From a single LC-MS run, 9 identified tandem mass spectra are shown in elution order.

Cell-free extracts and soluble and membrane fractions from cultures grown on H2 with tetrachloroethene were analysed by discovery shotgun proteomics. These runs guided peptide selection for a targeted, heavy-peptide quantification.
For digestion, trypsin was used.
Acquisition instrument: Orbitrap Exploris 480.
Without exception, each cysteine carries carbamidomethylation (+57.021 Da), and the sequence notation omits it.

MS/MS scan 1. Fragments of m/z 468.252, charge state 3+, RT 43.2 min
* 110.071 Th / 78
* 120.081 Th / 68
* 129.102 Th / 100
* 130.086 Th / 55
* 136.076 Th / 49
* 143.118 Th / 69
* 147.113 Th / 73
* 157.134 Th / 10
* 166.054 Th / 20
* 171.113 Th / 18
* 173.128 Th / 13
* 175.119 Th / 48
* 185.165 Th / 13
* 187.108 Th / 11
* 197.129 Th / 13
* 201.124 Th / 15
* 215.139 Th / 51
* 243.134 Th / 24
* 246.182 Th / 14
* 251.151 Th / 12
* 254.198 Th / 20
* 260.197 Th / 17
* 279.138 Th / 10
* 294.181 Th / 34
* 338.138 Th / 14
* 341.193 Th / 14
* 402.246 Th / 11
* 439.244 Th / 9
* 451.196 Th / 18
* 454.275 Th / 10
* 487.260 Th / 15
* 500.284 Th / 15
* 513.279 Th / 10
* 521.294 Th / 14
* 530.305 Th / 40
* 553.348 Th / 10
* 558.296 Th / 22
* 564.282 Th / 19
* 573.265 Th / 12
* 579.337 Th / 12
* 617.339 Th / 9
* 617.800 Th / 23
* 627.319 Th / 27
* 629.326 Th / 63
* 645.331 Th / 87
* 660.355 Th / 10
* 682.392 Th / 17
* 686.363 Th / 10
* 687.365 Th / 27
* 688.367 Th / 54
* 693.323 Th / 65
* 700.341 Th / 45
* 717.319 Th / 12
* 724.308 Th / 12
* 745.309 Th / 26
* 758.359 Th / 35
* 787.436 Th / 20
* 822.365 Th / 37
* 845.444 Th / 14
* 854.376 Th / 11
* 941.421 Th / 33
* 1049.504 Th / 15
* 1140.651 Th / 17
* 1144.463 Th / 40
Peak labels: 175.119 y1 +R; 402.246 y3 +LN; 530.305 y4 +Q; 845.444 y7 +SLD; 487.260 b5; 558.296 b6 +A; 645.331 b7 +S; 513.279 y4-NH3; 627.319 b7-H2O; 617.339 a7
Assignment: RAGTTASLDQLNR - 0.99
Modifications: none | Calculated monoisotopic mass: 1401.7324 Da | Observed mass: 1401.734 Da

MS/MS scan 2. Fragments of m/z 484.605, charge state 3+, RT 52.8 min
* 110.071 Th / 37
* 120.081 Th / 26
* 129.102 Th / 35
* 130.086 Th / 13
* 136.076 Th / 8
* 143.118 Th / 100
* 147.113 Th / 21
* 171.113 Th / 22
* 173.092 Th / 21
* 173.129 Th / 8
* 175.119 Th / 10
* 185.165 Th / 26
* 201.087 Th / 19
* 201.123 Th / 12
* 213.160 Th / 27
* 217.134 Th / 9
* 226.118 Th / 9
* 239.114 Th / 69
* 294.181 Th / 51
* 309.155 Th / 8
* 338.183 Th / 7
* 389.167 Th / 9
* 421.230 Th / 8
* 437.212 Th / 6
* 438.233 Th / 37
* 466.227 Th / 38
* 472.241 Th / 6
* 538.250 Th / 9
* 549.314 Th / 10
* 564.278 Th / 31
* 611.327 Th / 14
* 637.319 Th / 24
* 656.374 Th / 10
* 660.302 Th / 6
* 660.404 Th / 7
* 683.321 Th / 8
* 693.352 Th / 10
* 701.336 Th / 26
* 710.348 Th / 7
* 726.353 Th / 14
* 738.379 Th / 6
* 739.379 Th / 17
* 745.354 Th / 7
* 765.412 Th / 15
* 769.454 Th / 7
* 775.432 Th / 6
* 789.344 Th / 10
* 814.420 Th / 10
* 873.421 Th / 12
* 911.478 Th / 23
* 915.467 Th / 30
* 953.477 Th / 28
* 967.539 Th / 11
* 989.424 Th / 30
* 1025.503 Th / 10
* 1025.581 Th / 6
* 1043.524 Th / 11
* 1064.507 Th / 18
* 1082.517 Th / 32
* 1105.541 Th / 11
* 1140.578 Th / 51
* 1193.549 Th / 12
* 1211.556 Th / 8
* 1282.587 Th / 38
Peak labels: 175.119 y1 +R; 338.183 y2 +Y; 564.278 y4 +PE; 701.336 y5 +H; 814.420 y6 +I; 915.467 y7 +T; 1043.524 y8 +Q; 1140.578 y9 +P; 213.160 b2 +VL; 683.321 y5-H2O; 611.327 y10-H2O^2; 185.165 a2; 110.071 imm. H; 136.076 imm. Y
Assignment: VLVPQTIHPEYR - 0.99
Modifications: none | Calculated monoisotopic mass: 1450.7932 Da | Observed mass: 1450.793 Da

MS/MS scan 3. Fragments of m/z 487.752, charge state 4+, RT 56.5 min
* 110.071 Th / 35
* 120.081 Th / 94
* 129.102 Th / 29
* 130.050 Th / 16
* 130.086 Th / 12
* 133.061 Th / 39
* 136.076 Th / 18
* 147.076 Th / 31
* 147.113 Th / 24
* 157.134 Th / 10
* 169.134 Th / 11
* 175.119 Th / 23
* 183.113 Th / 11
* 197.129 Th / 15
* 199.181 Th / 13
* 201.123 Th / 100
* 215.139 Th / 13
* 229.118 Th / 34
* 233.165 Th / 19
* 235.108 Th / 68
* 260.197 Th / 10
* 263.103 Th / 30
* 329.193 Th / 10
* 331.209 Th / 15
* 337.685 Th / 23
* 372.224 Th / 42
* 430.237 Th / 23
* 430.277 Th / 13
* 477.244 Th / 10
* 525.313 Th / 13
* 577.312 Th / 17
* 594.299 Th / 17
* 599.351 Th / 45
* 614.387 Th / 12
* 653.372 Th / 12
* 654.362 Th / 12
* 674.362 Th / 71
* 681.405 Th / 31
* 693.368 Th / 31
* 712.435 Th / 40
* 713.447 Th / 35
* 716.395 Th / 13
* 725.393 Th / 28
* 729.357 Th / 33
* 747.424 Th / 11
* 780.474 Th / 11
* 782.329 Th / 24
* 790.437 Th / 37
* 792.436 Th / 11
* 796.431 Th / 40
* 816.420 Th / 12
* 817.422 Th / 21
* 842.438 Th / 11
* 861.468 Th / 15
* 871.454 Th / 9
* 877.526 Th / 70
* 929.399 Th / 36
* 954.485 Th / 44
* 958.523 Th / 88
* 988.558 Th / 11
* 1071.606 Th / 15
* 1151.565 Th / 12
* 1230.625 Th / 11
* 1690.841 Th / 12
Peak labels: 175.119 y1 +R; 653.372 y5; 790.437 y6 +H; 861.468 y7 +A; 958.523 y8 +P; 1071.606 y9 +L; 110.071 imm. H; 120.081 imm. F
Assignment: FAQLDACALPAHELVHR - 0.90
Modifications: only the fixed ones | Calculated monoisotopic mass: 1946.9785 Da | Observed mass: 1946.979 Da
Further peaks fit a co-eluting peptide: IFGESHIEEIAAEHQLK (4+, m/z 488.50): 147.113 y1; 260.197 y2; 525.313 y4; 725.393 y6; 796.431 y7; 1690.841 y15

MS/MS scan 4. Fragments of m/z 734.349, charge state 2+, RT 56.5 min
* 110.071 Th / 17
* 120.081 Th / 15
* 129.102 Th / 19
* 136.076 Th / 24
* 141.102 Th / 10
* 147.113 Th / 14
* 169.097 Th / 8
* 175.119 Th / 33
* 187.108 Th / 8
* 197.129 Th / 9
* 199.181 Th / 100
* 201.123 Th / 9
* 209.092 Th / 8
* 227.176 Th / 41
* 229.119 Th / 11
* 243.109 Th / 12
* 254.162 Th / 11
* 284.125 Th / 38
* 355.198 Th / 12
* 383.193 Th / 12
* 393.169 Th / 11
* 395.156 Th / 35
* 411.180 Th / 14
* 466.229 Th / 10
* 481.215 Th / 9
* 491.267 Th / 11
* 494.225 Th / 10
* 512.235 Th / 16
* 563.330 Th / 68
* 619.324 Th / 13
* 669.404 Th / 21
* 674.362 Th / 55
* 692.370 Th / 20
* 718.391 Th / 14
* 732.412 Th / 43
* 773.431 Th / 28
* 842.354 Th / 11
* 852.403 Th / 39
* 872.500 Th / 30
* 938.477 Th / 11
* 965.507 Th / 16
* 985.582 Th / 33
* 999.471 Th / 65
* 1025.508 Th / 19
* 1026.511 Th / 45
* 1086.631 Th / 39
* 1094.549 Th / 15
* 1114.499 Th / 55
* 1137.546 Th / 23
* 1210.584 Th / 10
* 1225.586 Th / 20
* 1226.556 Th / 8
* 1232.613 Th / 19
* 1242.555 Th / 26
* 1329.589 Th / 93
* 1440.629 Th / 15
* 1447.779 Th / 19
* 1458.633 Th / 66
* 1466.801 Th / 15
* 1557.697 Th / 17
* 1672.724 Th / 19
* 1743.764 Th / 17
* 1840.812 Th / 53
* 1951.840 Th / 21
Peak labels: 175.119 y1 +R; 965.507 y8; 1094.549 y9 +E; 1225.586 y10 +M; 243.109 b2 +NQ; 619.324 y5-H2O; 732.412 y6-H2O; 136.076 imm. Y
Assignment: NQMESQLYALDR - 0.90
Modifications: none | Calculated monoisotopic mass: 1466.6824 Da | Observed mass: 1466.683 Da

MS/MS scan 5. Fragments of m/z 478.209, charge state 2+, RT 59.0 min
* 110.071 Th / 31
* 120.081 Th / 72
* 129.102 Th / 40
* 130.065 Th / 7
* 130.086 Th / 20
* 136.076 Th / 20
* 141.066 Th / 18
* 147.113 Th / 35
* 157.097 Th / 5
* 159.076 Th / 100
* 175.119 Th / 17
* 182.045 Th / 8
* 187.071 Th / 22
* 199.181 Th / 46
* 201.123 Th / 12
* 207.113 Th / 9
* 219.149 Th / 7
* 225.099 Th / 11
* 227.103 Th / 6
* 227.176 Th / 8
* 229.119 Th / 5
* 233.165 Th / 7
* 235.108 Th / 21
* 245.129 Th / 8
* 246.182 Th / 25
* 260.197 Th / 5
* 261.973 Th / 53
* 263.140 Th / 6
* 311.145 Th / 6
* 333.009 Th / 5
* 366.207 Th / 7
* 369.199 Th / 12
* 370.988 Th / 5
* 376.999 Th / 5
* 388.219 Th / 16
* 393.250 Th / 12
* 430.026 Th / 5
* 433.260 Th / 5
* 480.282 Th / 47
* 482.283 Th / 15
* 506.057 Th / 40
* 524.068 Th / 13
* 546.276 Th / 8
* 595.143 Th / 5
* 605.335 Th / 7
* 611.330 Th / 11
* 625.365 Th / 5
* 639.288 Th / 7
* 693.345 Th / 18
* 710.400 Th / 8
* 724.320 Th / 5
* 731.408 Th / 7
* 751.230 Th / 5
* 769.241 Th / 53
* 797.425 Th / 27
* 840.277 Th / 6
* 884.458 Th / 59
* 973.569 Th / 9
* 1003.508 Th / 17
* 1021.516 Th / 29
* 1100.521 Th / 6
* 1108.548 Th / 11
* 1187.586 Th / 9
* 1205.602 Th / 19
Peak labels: 175.119 y1 +R; 546.276 y4 +NAW; 693.345 y5 +F; 120.081 imm. F
Assignment: DM(ox)FNAWR - 0.90
Modifications: oxidation on M2 | Calculated monoisotopic mass: 954.4018 Da | Observed mass: 954.403 Da

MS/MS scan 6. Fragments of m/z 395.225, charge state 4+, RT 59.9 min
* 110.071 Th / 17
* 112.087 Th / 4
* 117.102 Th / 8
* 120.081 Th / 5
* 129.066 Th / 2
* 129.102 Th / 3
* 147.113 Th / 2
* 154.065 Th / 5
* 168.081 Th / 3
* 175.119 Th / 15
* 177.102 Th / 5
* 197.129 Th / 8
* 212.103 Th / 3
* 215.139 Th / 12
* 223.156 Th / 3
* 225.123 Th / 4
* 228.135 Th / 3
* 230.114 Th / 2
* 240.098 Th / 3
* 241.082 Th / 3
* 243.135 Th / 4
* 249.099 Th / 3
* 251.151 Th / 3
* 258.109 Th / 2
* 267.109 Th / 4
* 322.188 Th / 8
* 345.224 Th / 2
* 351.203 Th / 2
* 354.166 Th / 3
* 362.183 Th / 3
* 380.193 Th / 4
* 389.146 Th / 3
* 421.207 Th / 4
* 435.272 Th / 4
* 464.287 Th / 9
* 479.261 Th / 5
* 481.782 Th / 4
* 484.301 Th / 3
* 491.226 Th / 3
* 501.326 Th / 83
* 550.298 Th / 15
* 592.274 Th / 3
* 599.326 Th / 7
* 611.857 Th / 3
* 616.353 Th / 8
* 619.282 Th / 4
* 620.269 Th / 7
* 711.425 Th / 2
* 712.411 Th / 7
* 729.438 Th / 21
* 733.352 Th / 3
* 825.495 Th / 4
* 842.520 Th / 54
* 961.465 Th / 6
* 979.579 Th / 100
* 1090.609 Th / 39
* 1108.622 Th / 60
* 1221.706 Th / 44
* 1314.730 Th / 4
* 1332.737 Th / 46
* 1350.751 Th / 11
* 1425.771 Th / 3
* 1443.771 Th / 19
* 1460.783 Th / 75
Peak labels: 175.119 y1 +R; 501.326 y4 +GLR; 616.353 y5 +D; 729.438 y6 +I; 842.520 y7 +L; 979.579 y8 +H; 1108.622 y9 +E; 1221.706 y10 +L; 1350.751 y11 +E; 228.135 b2 +VQ; 484.301 y4-NH3; 599.326 y5-NH3; 711.425 y6-H2O; 712.411 y6-NH3; 825.495 y7-NH3; 481.782 y8-NH3^2; 1090.609 y9-H2O; 1332.737 y11-H2O; 215.139 EL-CO internal; 223.156 HL-CO internal; 225.123 EL-H2O internal; 230.114 QE-CO internal; 240.098 QE-H2O internal; 243.135 EL internal; 249.099 EH-H2O internal; 251.151 HL internal; 258.109 QE internal; 267.109 EH internal; 362.183 LEH-H2O internal; 380.193 LEH internal; 479.261 HLID internal; 110.071 imm. H; 112.087 imm. R-NH3
Assignment: VQELEHLIDGLRR - 0.99
Modifications: none | Calculated monoisotopic mass: 1576.8685 Da | Observed mass: 1576.871 Da

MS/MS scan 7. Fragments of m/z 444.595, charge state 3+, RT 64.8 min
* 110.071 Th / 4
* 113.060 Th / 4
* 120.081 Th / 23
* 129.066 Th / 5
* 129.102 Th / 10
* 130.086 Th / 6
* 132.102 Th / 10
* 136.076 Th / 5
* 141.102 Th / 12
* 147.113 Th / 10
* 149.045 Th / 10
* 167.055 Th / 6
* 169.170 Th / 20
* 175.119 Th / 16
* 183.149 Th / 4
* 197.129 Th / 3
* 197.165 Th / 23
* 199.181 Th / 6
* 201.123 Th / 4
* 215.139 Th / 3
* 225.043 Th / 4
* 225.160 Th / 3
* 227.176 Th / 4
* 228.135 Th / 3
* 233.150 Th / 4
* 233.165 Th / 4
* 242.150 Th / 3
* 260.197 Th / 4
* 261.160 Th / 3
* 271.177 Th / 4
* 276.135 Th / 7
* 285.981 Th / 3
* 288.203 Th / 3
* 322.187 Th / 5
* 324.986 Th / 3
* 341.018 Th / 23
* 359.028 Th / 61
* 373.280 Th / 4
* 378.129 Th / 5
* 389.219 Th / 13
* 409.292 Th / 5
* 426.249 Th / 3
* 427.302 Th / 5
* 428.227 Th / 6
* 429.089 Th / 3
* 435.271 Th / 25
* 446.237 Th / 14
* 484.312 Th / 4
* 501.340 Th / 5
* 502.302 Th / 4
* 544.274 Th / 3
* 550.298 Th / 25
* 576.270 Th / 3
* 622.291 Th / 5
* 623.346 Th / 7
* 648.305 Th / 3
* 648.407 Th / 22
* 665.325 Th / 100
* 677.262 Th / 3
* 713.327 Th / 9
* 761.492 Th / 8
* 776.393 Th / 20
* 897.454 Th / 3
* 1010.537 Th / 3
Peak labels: 175.119 y1 +R; 322.187 y2 +F; 276.135 y4^2 +ND; 622.291 y5 +A; 484.312 b4; 225.160 b2-NH3; 120.081 imm. F
Assignment: KLLELIANDFR - 0.90
Modifications: none | Calculated monoisotopic mass: 1330.7609 Da | Observed mass: 1330.763 Da

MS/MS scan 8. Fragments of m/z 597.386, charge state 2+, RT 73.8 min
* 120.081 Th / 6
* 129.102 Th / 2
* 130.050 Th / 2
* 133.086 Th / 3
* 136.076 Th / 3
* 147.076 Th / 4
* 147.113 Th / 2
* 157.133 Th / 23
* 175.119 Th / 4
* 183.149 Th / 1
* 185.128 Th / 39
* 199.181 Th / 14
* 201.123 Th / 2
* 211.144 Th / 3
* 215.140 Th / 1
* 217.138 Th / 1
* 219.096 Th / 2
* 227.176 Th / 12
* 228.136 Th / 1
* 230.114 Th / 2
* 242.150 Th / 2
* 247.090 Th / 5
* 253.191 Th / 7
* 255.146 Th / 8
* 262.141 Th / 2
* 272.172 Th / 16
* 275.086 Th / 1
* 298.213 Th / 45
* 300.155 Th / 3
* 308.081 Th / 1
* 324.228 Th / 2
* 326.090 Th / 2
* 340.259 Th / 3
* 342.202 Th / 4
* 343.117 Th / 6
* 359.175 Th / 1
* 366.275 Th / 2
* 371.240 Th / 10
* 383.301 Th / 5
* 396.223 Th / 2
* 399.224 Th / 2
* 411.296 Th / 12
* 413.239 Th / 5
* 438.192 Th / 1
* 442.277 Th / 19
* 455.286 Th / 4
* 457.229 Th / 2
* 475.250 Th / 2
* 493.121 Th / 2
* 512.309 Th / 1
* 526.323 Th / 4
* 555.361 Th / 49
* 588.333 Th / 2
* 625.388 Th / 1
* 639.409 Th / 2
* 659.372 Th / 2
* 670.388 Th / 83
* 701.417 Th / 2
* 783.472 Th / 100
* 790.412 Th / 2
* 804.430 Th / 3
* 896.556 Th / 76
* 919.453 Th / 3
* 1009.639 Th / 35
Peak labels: 175.119 y1 +R; 272.172 y2 +P; 371.240 y3 +V; 442.277 y4 +A; 555.361 y5 +I; 670.388 y6 +D; 783.472 y7 +I; 896.556 y8 +L; 1009.639 y9 +L; 185.128 b2 +AL; 298.213 b3 +L; 411.296 b4 +L; 639.409 b6 +ID; 255.146 y2-NH3; 157.133 a2; 383.301 a4; 199.181 LL-CO internal; 227.176 LL internal; 300.155 DIA internal; 340.259 LLL internal; 399.224 DIAV internal; 413.239 IDIA internal; 455.286 LLID internal
Assignment: ALLLIDIAVPR - 0.99
Modifications: none | Calculated monoisotopic mass: 1192.7543 Da | Observed mass: 1192.757 Da
Further peaks fit a co-eluting peptide: ELVSEAEEIMAQAIEK (3+, m/z 597.30): 147.113 y1; 342.202 b3; 588.333 y5; 659.372 y6; 790.412 y7

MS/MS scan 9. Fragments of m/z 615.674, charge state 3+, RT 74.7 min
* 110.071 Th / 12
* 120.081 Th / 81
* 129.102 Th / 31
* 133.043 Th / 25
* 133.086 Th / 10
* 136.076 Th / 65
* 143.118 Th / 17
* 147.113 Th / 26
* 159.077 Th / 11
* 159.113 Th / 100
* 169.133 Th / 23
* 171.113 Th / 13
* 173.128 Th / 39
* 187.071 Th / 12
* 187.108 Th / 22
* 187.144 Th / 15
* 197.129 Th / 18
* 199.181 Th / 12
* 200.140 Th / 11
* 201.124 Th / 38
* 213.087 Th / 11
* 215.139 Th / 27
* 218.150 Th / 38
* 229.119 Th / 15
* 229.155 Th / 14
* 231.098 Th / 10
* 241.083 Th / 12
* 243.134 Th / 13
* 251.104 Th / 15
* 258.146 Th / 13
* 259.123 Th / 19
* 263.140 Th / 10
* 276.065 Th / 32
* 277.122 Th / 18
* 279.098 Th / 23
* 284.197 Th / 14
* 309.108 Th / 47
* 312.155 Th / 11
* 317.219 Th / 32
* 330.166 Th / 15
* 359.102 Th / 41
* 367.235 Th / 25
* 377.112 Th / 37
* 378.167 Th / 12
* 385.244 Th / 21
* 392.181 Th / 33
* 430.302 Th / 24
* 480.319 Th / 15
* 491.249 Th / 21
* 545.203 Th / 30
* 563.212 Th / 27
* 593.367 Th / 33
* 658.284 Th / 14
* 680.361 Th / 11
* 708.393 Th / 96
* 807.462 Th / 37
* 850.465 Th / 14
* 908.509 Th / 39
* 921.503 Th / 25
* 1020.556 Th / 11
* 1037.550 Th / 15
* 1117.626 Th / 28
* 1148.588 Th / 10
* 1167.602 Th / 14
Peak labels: 147.113 y1 +K; 218.150 y2 +A; 680.361 y6; 850.465 y8 +GL; 921.503 y9 +A; 1117.626 y11 +PV; 187.071 b2 +DA; 129.102 y1-H2O; 200.140 y2-H2O; 201.124 y2-NH3; 159.077 a2; 136.076 imm. Y
Assignment: DAISIEVPVAGLDAYLAK - 0.90
Modifications: none | Calculated monoisotopic mass: 1843.9931 Da | Observed mass: 1844.000 Da